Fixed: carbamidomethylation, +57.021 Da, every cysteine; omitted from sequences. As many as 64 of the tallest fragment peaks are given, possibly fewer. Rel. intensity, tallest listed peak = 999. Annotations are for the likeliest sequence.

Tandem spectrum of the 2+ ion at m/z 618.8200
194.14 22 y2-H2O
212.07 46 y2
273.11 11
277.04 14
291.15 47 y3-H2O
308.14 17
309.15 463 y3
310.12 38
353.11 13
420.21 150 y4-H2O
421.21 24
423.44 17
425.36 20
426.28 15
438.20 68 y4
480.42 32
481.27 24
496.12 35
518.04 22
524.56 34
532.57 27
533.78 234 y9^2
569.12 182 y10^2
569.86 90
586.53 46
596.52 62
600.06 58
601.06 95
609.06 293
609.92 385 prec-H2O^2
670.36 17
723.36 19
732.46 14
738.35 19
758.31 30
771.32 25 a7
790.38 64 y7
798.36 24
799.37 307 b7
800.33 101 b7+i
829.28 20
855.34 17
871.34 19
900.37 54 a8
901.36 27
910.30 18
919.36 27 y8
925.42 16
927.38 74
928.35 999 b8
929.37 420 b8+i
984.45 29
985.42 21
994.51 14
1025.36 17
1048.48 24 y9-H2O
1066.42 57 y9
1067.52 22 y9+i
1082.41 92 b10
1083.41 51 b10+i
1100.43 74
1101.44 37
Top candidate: VAFER[Label:13C(6)15N(4)]GEEPGK[Label:13C(6)15N(2)] - high
Modified residues: a heavy SILAC label on R5 and a heavy SILAC label on K11
Molecular formula: C41[13C]12H83N9[15N]6O18
Calculated mass: 1235.6265 Da
Precursor mass error: -0.9 ppm
Explained intensity: 72%
Cleavages seen: 8 of 10
Species: Homo sapiens
Neutral mass: 1235.625 Da

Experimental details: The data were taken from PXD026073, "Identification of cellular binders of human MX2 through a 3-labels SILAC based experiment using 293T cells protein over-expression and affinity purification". The material is from Homo sapiens. Conditions of this sample: strain: 293T; material: cell lysate; extract: streptavidin affinity purification. Protease for the digest: trypsin. Acquisition instrument: LTQ Orbitrap Velos. Fragment tolerance: 0.5 m/z.